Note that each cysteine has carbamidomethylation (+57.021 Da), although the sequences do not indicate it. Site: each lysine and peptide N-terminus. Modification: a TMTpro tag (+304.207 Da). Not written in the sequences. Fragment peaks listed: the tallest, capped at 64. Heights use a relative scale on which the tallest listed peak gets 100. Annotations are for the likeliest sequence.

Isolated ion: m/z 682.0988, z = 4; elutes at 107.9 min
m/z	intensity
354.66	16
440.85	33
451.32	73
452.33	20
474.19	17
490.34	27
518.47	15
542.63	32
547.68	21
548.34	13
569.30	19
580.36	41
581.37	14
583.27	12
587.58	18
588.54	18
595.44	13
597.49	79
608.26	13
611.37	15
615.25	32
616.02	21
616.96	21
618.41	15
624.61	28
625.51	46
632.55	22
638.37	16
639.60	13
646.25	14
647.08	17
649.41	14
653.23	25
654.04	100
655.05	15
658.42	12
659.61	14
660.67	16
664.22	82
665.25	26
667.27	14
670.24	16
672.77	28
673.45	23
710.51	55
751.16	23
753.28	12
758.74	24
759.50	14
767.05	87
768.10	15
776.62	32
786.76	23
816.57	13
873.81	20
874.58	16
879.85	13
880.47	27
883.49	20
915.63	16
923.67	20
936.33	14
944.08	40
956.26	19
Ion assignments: y1 +K 451.32; y2 +E 580.36; y9 2+ 710.51; y10 2+ +I 767.05; y11 2+ +V 816.57; y13 2+ +VD 923.67; b5 880.47; b9 2+ 654.04; b11 2+ +NM 776.62; b13 2+ +DY 915.63; b14 2+ +G 944.08; y1 isotope 452.33; y2 isotope 581.37
Candidates:
1. AEDFIVDVINMDYGMQEK, 99%
Modified residues: only the fixed ones
Chemical formula: C108[13C]14H191N23[15N]4O38S2
Bonds covered: 9 of 17
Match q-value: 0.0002
Observed mass: 2724.366 Da
Residues whose order the peaks leave open: A1-I5, V6-D7, N10-M11, D12-Y13, M15-Q16

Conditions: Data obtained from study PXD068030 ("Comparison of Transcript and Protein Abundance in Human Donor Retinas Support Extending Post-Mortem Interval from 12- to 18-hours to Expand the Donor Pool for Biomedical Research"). The sample is from Homo sapiens. Experimental condition: material: retina (macular punch inferior to fovea); mixed in multiplex: post-mortem interval 12 h and 18 h, 7 donors; fraction: high pH fraction 27% acetonitrile. Digestion protease: trypsin. Recorded with CID fragmentation (instrument: Orbitrap Eclipse). Fragments were measured at unit resolution, so match them within 0.5 m/z.